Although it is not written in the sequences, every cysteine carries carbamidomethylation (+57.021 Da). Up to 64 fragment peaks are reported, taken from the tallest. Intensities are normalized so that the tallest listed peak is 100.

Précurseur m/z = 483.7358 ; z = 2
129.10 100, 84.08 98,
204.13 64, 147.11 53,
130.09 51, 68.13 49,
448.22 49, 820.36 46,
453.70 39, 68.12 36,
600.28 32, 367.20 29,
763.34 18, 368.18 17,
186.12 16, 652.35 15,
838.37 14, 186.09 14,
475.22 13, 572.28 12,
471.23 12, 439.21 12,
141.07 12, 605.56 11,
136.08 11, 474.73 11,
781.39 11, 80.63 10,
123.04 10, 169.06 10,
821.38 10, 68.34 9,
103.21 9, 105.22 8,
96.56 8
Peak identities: 147.11 y1+ +K; 204.13 y2+ +G; 367.20 y3+ +Y; 652.35 y5+ +RE; 781.39 y6+ +E; 448.22 y7++ +N; 186.09 b2+ +AN; 471.23 b4+ +ER; 600.28 b5+ +E; 763.34 b6+ +Y; 820.36 b7+ +G; 129.10 y1-H2O+; 130.09 y1-NH3+; 186.12 y2-H2O+; 439.21 y7-H2O++; 169.06 b2-NH3+; 572.28 a5+; 474.73 precursor-H2O++; 475.22 precursor-NH3++; 84.08 imm. K-NH3; 136.08 imm. Y
Proposed sequence: ANEREYGK
How sure: 0.99
Other possibilities: none
Modified residues: none
Monoisotopic mass: 965.4567 Da
Source protein: GMP synthase [glutamine-hydrolyzing] (guaA, P64296)
Residues: 103-110
Species: Staphylococcus aureus
Neutral mass: 965.457 Da

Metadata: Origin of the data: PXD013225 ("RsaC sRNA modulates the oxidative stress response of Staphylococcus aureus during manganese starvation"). Species: Staphylococcus aureus. The study examines how the atypical small RNA RsaC of Staphylococcus aureus controls the oxidative stress response, manganese import and nutritional immunity. Label-free proteomics compared cytoplasmic proteins of tested strains grown for 6 h in BHI or in manganese-depleted (chelex-treated) BHI with or without added MnCl2. Recorded for this sample: material: cytoplasmic proteins; method: label-free nanoLC-MS/MS. The peptides result from digestion with trypsin.